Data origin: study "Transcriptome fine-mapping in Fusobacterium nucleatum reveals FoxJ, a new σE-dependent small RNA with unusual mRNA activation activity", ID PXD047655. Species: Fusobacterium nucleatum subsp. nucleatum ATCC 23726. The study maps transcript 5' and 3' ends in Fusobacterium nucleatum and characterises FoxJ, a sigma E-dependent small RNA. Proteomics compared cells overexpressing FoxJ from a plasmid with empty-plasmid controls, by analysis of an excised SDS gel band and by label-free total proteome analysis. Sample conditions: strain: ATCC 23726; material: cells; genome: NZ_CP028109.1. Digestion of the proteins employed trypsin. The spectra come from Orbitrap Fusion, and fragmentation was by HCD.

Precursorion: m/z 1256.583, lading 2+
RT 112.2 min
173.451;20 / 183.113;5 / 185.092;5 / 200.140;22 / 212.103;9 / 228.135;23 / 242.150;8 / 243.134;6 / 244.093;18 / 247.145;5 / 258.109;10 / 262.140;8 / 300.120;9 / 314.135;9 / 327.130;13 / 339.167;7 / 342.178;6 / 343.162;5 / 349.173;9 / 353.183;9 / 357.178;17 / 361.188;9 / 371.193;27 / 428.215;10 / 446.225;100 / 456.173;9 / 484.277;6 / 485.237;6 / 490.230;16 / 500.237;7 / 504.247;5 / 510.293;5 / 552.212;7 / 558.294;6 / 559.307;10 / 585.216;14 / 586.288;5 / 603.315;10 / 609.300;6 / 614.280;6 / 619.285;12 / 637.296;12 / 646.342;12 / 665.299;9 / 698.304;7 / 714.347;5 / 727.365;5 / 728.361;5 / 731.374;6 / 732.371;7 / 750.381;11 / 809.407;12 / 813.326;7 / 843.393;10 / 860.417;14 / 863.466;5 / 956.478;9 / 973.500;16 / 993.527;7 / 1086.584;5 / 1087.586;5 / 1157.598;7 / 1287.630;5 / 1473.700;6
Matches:
  NINPNDEEIDAYMALYSIPSDK	99%
PTMs: none
Calculated monoisotopic mass: 2511.1475 Da
Backbone bonds with an ion: 11 of 21
Protein: peptidylprolyl isomerase (HMPREF0397_0661, D5RBS6)
Species: Fusobacterium nucleatum
Residues the ladder does not order: N1-I2, P4-I9, D10-A11, Y12-M13, A14-L15, D21-K22
Annotated peaks: 200.140 = a2; 228.135 = b2; 262.140 = y2; 300.120 = internal-PSD; 327.130 = internal-PND; 342.178 = b3; 349.173 = y3; 428.215 = y4-H2O; 446.225 = y4; 456.173 = internal-PNDE; 559.307 = y5; 585.216 = internal-PNDEE; 646.342 = y6; 698.304 = internal-PNDEEI; 809.407 = y7; 993.527 = y9; 1287.630 = y11; 1473.700 = y13